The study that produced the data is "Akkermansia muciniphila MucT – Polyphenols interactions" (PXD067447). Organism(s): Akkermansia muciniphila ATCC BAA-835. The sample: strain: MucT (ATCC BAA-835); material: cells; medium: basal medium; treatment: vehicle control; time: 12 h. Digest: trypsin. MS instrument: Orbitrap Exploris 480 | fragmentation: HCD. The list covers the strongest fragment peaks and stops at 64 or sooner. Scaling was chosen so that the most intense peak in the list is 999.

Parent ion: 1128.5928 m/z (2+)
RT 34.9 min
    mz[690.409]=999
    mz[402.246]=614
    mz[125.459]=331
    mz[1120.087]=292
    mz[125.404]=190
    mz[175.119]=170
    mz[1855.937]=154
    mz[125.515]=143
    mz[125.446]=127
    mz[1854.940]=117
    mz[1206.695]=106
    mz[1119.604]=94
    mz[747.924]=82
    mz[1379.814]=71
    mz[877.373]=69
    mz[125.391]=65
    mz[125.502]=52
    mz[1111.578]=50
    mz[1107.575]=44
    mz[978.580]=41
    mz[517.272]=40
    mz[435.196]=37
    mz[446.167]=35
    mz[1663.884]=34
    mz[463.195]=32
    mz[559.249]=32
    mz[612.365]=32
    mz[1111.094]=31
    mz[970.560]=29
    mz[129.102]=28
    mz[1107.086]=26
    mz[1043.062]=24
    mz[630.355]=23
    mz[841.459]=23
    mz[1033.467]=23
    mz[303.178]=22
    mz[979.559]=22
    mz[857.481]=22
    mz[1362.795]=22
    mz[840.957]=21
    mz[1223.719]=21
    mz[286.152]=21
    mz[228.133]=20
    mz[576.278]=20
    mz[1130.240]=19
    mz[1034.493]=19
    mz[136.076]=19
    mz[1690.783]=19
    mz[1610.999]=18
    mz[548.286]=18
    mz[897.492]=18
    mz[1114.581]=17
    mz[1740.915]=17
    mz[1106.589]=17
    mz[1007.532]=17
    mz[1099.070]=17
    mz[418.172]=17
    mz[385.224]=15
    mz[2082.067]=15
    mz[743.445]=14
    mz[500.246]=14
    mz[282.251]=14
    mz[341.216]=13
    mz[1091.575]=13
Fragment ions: y1 +R at 175.119, y2 +Q at 303.178, y3 +V at 402.246, y4 +D at 517.272, y5 +L at 630.355, y6 +I at 743.445, y7 +N at 857.481, y8 +L at 970.560, y10 +PR at 1223.719, y10(2+) at 612.365, y12 +GV at 1379.814, y12(2+) at 690.409, y13(2+) +D at 747.924, y15(2+) +GE at 840.957, y16(2+) +I at 897.492, y18(2+) +GY at 1007.532, y19(2+) +A at 1043.062, b5 at 463.195, b6 +I at 576.278, b9 +GED at 877.373, b11 +GV at 1033.467, b18 at 1854.940, b20 +VQ at 2082.067, y2-NH3 at 286.152, y3-NH3 at 385.224, y4-NH3 at 500.246, y10-NH3 at 1206.695, y12-NH3 at 1362.795, y15-NH3 at 1663.884, y20-NH3(2+) at 1091.575, b5-NH3 at 446.167, b6-NH3 at 559.249, a5 at 435.196, a6 at 548.286, precursor-H2O(2+) at 1119.604, precursor-NH3(2+) at 1120.087, int LN at 228.133, int LNI at 341.216, imm Y at 136.076, y15(2+) isotope at 841.459, b18 isotope at 1855.937
Best hit: GNAGYIGEDGVPRLNILDVQR
Match probability: 0.99
Other possibilities: none found
Modifications: none; Calculated monoisotopic mass: 2255.1658 Da; Mass error: +2.3 ppm; Explained intensity: 72%; Backbone bonds with an ion: 15 of 20; Species: Akkermansia muciniphila; Observed mass: 2255.171 Da; Residues the ladder does not order: G1-N2, G4-Y5, G7-E8, G10-V11, P12-R13